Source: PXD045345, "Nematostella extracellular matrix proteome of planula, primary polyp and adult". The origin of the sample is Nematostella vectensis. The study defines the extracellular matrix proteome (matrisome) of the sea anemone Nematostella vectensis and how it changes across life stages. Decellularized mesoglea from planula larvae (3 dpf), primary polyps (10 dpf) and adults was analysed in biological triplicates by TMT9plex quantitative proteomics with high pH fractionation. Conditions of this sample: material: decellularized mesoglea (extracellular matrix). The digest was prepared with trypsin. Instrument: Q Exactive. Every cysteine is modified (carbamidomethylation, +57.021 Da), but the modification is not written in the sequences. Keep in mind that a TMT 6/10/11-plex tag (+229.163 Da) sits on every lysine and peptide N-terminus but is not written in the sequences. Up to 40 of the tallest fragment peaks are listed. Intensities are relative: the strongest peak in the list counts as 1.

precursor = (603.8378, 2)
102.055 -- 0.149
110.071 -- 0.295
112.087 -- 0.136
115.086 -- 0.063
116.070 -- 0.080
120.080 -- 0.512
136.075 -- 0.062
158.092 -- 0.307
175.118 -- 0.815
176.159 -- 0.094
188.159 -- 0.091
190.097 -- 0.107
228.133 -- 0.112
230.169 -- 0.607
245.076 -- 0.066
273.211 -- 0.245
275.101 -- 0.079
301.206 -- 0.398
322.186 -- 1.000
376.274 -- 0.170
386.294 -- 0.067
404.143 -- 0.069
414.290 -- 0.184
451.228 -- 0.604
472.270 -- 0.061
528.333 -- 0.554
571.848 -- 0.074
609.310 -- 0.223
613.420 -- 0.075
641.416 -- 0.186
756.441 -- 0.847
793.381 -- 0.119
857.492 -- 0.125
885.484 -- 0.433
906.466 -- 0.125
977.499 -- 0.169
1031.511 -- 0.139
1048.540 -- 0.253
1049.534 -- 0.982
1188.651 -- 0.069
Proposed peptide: ALNIDEFR
ID confidence: almost certain
Precursor mass error: +0.3 ppm
Backbone bonds with an ion: 7 of 7
Observed mass: 1205.661 Da
Order not fixed by the main ion series: none
Fragment annotation:
- y1+, 175.118
- y2+, 322.186
- y3+, 451.228
- y6+, 793.381
- y7+, 906.466
- b1+, 301.206
- b2+, 414.290
- b3+, 528.333
- b4+, 641.416
- b5+, 756.441
- b6+, 885.484
- y1-NH3+, 158.092
- a1+, 273.211
- a2+, 386.294
- a4+, 613.420
- a6+, 857.492
- internal-LN, 228.133
- internal-DE, 245.076
- immonium E, 102.055
- immonium R-NH3, 112.087
- immonium F, 120.080
- tag ion, 230.169